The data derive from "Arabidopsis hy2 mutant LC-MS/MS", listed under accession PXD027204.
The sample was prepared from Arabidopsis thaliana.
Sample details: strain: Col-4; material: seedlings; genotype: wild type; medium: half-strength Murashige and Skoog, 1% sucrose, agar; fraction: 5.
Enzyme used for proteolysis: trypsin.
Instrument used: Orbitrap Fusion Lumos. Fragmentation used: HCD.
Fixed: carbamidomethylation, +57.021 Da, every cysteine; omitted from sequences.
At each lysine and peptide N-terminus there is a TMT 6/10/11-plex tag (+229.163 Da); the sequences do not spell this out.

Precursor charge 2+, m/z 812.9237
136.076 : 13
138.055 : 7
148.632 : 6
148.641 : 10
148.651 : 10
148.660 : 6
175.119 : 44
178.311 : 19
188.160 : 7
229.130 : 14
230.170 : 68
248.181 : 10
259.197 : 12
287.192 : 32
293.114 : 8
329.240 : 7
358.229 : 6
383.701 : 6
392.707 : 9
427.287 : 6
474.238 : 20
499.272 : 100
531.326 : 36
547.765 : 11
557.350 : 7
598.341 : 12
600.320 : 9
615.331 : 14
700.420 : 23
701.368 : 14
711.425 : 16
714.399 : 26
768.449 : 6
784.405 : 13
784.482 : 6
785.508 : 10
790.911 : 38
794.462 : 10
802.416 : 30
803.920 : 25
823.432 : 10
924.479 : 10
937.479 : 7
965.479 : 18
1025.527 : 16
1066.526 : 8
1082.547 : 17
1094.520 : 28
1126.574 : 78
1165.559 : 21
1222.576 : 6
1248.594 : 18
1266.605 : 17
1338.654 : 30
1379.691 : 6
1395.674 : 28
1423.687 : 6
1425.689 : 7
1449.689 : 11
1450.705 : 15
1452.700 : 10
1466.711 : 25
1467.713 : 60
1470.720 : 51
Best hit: GPDTTTYEATIAR (very high, 99%)
Elemental formula: C67[13C]4H114N17[15N]O25
Calculated mass: 1623.8307 Da
Intensity explained: 56%
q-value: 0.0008
Observed mass: 1623.833 Da
Peptide ends: one end was not made by the enzyme
Fragment ions: 136.076 (imm. Y), 175.119 (y1), 229.130 (y2-NH3), 230.170 (whole tag), 259.197 (a1), 287.192 (b1), 293.114 (int(YE)), 499.272 (b3), 531.326 (y5), 600.320 (b4), 701.368 (b5), 784.405 (b6-H2O), 802.416 (b6), 803.920 (prec-H2O++), 823.432 (y7), 924.479 (y8), 937.479 (a7), 965.479 (b7), 1025.527 (y9), 1066.526 (a8), 1094.520 (b8), 1126.574 (y10), 1165.559 (b9), 1248.594 (b10-H2O), 1266.605 (b10), 1338.654 (y12), 1379.691 (b11)